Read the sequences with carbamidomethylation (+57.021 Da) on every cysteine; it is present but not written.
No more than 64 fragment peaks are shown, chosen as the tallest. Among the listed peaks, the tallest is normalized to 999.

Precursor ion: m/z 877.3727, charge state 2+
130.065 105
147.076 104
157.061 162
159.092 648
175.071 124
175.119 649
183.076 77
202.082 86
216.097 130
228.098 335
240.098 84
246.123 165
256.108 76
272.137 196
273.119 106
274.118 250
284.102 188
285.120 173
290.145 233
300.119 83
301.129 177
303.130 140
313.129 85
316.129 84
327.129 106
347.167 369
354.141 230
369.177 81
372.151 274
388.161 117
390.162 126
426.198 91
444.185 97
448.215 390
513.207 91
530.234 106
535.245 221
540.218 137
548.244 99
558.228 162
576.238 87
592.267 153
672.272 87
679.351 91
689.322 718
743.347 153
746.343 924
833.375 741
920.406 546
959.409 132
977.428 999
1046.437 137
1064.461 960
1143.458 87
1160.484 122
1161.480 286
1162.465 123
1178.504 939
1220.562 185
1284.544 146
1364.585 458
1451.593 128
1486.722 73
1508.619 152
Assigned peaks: 147.08 = a2, 157.06 = b2-H2O, 159.09 = W immonium, 175.07 = b2, 175.12 = y1, 202.08 = internal NS, 216.10 = internal SAG, 228.10 = b3-H2O, 246.12 = internal SW-CO, 256.11 = internal SW-H2O, 272.14 = y2-H2O, 273.12 = y2-NH3, 274.12 = internal SW, 285.12 = b4-H2O, 290.15 = y2, 301.13 = internal WN, 303.13 = b4, 347.17 = y3, 372.15 = b5-H2O, 388.16 = internal SWN, 390.16 = b5, 448.22 = y4, 535.25 = y5, 548.24 = a6, 558.23 = b6-H2O, 576.24 = b6, 592.27 = y6, 672.27 = b7-H2O, 689.32 = y7, 746.34 = y8, 833.38 = y9, 920.41 = y10, 959.41 = y11-H2O, 977.43 = y11, 1064.46 = y12, 1160.48 = y13-H2O, 1161.48 = y13-NH3, 1162.47 = b13, 1178.50 = y13, 1364.59 = y14
ID: SSAGSWNSGSSGPGSTGN(+0.98)R, 99%
Elemental formula: C68H104N24O31; Explained intensity: 82%; Bonds covered: 16 of 18; From protein: Fibrinogen alpha chain (FGA, P02671); Location: 290-308; Species: Homo sapiens; Observed mass: 1752.731 Da

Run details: The sample was obtained from Homo sapiens. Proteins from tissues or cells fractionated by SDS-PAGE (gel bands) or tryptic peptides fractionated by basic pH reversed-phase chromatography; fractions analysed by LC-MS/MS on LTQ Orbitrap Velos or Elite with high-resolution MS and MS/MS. The sample: clinical group: histologically normal; time: fetal; material: placenta; extract: basic reversed-phase peptide fractionation; method: basic reversed-phase fractionation, LTQ Orbitrap Elite; fraction: 07. Fragmentation technique: HCD.